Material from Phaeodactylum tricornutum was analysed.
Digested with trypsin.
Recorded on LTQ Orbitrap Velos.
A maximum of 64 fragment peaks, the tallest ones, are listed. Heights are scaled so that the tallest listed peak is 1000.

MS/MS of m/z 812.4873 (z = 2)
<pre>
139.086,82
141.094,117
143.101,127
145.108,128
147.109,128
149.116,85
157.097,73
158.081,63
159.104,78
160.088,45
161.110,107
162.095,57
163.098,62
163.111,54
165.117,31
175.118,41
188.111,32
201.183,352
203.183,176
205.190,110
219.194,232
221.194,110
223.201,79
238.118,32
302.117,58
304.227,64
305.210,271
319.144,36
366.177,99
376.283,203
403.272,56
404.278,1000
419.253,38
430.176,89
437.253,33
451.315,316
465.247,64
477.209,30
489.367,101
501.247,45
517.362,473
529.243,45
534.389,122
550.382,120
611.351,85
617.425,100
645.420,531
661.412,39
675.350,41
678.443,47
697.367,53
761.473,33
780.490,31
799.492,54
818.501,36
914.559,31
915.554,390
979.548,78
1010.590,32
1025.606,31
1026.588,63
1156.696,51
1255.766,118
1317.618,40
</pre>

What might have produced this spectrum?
{"[+304.2054]-VLQPGM[+15.9949]QVK[+304.2054]": "firm, 99%"}

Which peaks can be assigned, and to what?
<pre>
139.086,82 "?"
141.094,117 "?"
143.101,127 "?"
145.108,128 "?"
147.109,128 "?"
149.116,85 "?"
157.097,73 "?"
158.081,63 "?"
159.104,78 "?"
160.088,45 "?"
161.110,107 "?"
162.095,57 "?"
163.098,62 "?"
163.111,54 "?"
165.117,31 "?"
175.118,41 "?"
188.111,32 "?"
201.183,352 "?"
203.183,176 "?"
205.190,110 "?"
219.194,232 "?"
221.194,110 "?"
223.201,79 "?"
238.118,32 "?"
302.117,58 "internal-PGM[+15.9949]"
304.227,64 "?"
305.210,271 "tag ion"
319.144,36 "?"
366.177,99 "?"
376.283,203 "a1"
403.272,56 "?"
404.278,1000 "b1"
419.253,38 "?"
430.176,89 "internal-QPGM[+15.9949]"
437.253,33 "?"
451.315,316 "y1"
465.247,64 "?"
477.209,30 "?"
489.367,101 "a2"
501.247,45 "?"
517.362,473 "b2"
529.243,45 "internal-PGM[+15.9949]QV"
534.389,122 "?"
550.382,120 "y2"
611.351,85 "?"
617.425,100 "a3"
645.420,531 "b3"
661.412,39 "y3-NH3"
675.350,41 "?"
678.443,47 "y3"
697.367,53 "?"
761.473,33 "y4-CH4SO"
780.490,31 "precursor-CH4SO 2+"
799.492,54 "b5"
818.501,36 "y5-CH4SO"
914.559,31 "?"
915.554,390 "y6-CH4SO"
979.548,78 "y6"
1010.590,32 "b7-CH4SO"
1025.606,31 "?"
1026.588,63 "?"
1156.696,51 "y8-CH4SO"
1255.766,118 "?"
1317.618,40 "?"
</pre>

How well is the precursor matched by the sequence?
Taking 812.4892 as the calculated m/z, the error equals -2.4 ppm.

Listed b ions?
b1, b2, b3 and b5.

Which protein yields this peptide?
S1 motif domain-containing protein (PHATRDRAFT_10847, B7FU58), residues 231 to 239.

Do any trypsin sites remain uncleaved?
It has none.